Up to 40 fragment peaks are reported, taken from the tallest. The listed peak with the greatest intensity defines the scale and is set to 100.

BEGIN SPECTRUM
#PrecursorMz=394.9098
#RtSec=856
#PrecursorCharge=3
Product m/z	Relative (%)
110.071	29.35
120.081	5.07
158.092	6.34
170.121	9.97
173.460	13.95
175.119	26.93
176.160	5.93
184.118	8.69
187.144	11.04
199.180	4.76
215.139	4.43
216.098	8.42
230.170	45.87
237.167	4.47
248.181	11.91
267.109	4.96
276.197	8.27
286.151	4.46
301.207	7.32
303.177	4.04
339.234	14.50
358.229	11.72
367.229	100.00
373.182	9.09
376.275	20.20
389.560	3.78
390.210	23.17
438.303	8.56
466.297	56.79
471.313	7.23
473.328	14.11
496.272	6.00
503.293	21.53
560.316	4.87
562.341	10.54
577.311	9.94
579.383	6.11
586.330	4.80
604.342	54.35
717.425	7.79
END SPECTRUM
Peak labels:
imm(H): 110.071
y1-NH3: 158.092
y1: 175.119
b1^2+: 184.118
int IT-CO: 187.144
int IT: 215.139
int SQ: 216.098
tag ion: 230.170
y2-NH3: 286.151
y2: 303.177
a1: 339.234
b1: 367.229
y3-NH3: 373.182
y3: 390.210
a2: 438.303
b2: 466.297
y4: 503.293
b3: 579.383
y5-H2O: 586.330
y5: 604.342
y6: 717.425
Peptide: [TMT6plex]-HVITLSQR
Assignment confidence: confident, 99%
Modified residues: a TMT 6/10/11-plex tag on the N-terminus
Formula: C49[13C]4H92N15[15N]O14
Mass error: -0.7 ppm
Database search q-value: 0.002
From protein: E3 ubiquitin-protein ligase Midline-1 (MID1, O15344)
Residues: 61-68
Organism: Homo sapiens

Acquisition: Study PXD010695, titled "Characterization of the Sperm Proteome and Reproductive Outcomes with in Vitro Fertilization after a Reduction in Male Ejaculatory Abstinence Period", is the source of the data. Source species: Homo sapiens. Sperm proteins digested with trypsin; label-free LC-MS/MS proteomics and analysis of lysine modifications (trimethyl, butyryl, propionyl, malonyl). Sample details: material: sperm from semen; clinical group: normal. Proteolysis was carried out with trypsin. The mass spectrometer used was Orbitrap Fusion, with HCD as the fragmentation method.